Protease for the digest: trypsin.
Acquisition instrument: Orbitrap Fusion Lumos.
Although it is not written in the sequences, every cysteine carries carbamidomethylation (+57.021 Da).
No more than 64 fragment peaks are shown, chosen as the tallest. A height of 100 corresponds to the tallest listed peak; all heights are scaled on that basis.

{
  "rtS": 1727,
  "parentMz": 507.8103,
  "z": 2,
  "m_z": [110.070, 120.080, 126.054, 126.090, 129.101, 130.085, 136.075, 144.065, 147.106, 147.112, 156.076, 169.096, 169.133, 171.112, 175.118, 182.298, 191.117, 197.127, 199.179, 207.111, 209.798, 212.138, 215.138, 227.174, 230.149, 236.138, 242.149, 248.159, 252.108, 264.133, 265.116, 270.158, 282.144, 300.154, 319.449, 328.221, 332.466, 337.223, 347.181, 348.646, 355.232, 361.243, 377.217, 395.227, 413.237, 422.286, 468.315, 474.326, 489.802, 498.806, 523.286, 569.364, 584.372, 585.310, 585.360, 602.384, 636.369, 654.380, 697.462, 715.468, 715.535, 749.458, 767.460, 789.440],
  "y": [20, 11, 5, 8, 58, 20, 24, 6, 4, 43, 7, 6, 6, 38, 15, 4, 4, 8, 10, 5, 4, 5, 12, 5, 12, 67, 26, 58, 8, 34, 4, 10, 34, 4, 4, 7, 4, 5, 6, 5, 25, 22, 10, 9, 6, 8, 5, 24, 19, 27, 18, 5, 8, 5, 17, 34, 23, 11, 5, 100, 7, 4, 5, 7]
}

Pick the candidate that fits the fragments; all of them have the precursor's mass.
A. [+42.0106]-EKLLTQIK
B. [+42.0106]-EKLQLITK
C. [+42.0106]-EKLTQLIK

Option B. Matched ions (b and y): 6 for A, 11 for B and 6 for C.

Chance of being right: 90%
Assignments:
ion	m/z
y1	147.11
y2	248.16
y3	361.24
y4	474.33
y5	602.38
y6	715.47
y7 2+	422.29
b2	300.15
b3	413.24
b5	654.38
b6	767.46
y1-H2O	129.10
y1-NH3	130.09
y2-H2O	230.15
y5-H2O	584.37
y5-NH3	585.36
y6-H2O	697.46
b2-H2O	282.14
b3-H2O	395.23
b4-H2O	523.29
b5-H2O	636.37
b6-H2O	749.46
a1	144.07
parent-H2O 2+	498.81
IT-H2O internal	197.13
LI-CO internal	199.18
IT internal	215.14
LI internal	227.17
LQ internal	242.15
LIT internal	328.22
LQL internal	355.23
LQLI internal	468.32